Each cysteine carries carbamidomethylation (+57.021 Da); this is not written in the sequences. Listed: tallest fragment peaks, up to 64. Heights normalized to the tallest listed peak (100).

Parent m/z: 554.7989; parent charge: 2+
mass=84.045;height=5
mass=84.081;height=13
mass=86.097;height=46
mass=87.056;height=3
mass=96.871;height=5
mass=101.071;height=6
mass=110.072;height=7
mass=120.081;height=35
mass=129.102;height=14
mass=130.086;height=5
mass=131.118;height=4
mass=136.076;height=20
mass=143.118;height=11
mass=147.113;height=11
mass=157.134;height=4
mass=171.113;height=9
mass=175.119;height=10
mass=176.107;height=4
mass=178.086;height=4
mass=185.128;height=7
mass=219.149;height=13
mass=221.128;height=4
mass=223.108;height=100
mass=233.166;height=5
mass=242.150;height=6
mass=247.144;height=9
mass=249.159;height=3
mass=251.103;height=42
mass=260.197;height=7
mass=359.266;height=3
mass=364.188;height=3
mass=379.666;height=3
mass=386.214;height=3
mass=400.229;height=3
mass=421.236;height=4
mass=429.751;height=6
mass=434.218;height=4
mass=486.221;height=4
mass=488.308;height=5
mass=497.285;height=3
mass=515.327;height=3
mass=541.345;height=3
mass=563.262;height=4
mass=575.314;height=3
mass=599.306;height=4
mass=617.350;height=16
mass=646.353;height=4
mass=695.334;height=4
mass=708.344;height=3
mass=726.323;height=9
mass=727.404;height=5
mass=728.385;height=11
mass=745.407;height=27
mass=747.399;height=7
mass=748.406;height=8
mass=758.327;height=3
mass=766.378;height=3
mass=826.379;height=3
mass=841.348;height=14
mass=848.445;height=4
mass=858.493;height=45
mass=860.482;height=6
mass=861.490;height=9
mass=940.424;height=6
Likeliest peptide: SYLQEEVLK
Conf.: 99%
Modifications: none; Elemental formula: C50H81N11O17; Mass error: +1.9 ppm; Explained intensity: 62%; Bond coverage: 7 of 8; Observed mass: 1107.583 Da
Fragment matches:
84.045  immonium E-H2O
84.081  immonium K-NH3
86.097  immonium L/I
101.071  immonium Q
129.102  y1-H2O
130.086  y1-NH3
136.076  immonium Y
147.113  y1
223.108  a2
242.150  int. LQ
251.103  b2
260.197  y2
359.266  y3
364.188  b3
421.236  y7-NH3 2+
429.751  y7 2+
486.221  int. QEEV
488.308  y4
617.350  y5
727.404  y6-H2O
728.385  y6-NH3
745.407  y6
858.493  y7

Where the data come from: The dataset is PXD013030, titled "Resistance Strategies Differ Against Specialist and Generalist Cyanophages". Sample details: organism: Synechococcus; treatment: cyanophage infection. Digest: trypsin. Spectra were acquired by HCD fragmentation; the instrument was Q Exactive.